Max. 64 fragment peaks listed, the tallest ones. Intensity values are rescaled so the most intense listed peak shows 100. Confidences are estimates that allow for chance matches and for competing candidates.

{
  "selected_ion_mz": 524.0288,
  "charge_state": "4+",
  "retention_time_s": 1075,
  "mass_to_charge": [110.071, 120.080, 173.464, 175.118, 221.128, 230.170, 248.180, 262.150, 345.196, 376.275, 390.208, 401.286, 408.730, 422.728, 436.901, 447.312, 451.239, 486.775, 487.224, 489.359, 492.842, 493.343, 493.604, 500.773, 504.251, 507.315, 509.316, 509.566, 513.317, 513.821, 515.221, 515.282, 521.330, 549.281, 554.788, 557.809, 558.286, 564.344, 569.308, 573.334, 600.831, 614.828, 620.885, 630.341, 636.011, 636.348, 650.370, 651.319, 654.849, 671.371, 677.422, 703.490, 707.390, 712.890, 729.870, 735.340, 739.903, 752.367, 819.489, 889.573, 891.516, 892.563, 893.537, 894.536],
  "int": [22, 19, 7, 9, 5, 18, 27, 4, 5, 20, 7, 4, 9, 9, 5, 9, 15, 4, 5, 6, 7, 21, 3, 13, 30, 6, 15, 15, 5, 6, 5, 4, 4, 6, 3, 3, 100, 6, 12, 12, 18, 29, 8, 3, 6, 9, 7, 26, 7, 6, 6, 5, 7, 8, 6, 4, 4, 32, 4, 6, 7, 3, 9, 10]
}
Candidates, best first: {"K[+229.1629]YEGHGVDILTFNQSR": "moderate", "[+229.1629]-KYEGHGVDILTFNQSR": "very weak"}
Too few site-determining ions to place the modification firmly.
Observed mass: 2092.086 Da
Labelled peaks for the leading candidate: y1 175.118, y2 262.150, y3 390.208, y4 504.251, y5 651.319, y6 752.367, b2 521.330, b3 650.370, b4 707.390, b5++ 422.728, b6++ 451.239, b7++ 500.773, b8++ 558.286, b9++ 614.828, b10++ 671.371, y4-NH3 487.224, y6-NH3 735.340, b4-H2O++ 345.196, b8-H2O++ 549.281, b11-H2O++ 712.890, immonium H 110.071, immonium F 120.080, intact tag 230.170

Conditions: Species: Thermochaetoides thermophila. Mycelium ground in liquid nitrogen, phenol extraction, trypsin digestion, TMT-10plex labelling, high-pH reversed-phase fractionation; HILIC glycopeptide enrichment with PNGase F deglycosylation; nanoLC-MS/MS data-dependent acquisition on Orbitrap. Sample details: strain: CGMCC 3.17990; material: mycelium; medium: CCM medium; time: 3 days growth; temperature: 30, 50 and 55 °C mixed in one TMT set; fraction: 5. Proteolytic enzyme: trypsin. Data were collected with HCD fragmentation on Q Exactive Plus.